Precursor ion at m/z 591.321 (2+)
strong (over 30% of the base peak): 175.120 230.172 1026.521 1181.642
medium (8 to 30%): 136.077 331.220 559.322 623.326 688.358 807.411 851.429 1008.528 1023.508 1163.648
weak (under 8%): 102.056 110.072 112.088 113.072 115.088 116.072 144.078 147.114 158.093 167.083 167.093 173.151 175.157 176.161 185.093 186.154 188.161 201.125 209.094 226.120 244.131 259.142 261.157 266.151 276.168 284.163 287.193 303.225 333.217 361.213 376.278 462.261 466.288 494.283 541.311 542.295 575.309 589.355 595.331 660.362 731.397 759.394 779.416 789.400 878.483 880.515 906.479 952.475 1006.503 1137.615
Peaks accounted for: y1 at 175.120 | y2 at 276.168 | y5 at 559.322 | y6 at 688.358 | y7 at 851.429 | b1 at 331.220 | b2 at 494.283 | b3 at 623.326 | b5 at 807.411 | b6 at 906.479 | y1-NH3 at 158.093 | y2-NH3 at 259.142 | y5-H2O at 541.311 | y5-NH3 at 542.295 | b5-H2O at 789.400 | a1 at 303.225 | a2 at 466.288 | a3 at 595.331 | a5 at 779.416 | a6 at 878.483 | prec at 1181.642 | internal PSV-H2O at 266.151 | internal PSV at 284.163 | R-NH3 immonium at 112.088 | Y immonium at 136.077 | whole tag at 230.172
Call: (tmt)-TYQ(deam)PSVTR
Certainty: 99%
Elemental formula: C49[13C]4H85N12[15N]O17; Calculated monoisotopic mass: 1180.6291 Da; Cleavages seen: 6 of 7; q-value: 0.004; Source protein: Large ribosomal subunit protein bL34 (rpmH, Q0K5B8); Position in protein: 4-11; Measured neutral mass: 1180.627 Da; Order taken from the database: P4-S5

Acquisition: The sample derives from Cupriavidus necator H16. Proteolysis was carried out with trypsin. The instrument was Q Exactive. The peak lists were processed by MaxQuant, which moves fragments of known charge to their 1+ m/z.